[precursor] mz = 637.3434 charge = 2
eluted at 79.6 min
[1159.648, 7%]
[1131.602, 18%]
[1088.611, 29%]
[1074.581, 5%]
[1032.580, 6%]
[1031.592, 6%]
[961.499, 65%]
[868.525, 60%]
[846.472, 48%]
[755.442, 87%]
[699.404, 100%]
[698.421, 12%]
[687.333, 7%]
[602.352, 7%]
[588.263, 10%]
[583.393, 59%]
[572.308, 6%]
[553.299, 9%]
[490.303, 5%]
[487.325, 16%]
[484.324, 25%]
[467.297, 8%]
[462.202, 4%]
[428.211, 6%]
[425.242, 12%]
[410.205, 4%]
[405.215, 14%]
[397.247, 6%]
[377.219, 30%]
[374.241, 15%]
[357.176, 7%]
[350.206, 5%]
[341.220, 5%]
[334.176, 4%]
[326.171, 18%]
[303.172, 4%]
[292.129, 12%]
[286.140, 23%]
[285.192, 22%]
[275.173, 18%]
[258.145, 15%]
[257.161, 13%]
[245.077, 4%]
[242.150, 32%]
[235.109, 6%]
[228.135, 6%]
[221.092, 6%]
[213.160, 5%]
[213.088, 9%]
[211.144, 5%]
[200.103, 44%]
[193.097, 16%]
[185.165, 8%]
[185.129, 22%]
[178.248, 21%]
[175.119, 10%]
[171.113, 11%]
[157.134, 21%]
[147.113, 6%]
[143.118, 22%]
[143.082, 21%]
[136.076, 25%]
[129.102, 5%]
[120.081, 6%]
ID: AAGLDFPDLVQK 99%
Molecular formula: C58H92N14O18
Theoretical neutral mass: 1272.6714 Da
Cleavages seen: 10 of 11
Residues the ladder does not order: none
Ions assigned:
120.081 → F immonium
129.102 → y1-H2O
143.082 → b2
147.113 → y1
200.103 → b3
257.161 → y2-H2O
258.145 → y2-NH3
275.173 → y2
286.140 → internal GLD
326.171 → internal PDL
341.220 → internal LVQ
350.206 → y6²⁺
357.176 → internal AGLD
374.241 → y3
410.205 → b5-H2O
425.242 → internal PDLV
428.211 → b5
487.325 → y4
553.299 → internal PDLVQ
602.352 → y5
699.404 → y6
846.472 → y7
961.499 → y8
1074.581 → y9
1131.602 → y10
Apparently also in the isolation window: LAGYLGDVPLVR [z=2] - y1 175.119, b2 185.129, b3 242.150, b4 405.215, y4 484.324, y5 583.393, y6 698.421, y7 755.442, y8 868.525, y9 1031.592, y10 1088.611, y11 1159.648

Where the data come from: The specimen is from Moorella thermoacetica ATCC 39073. Recorded for this sample: strain: ATCC 39073. Protein cleavage by trypsin. Spectra from Orbitrap Fusion Lumos, fragmentation method HCD.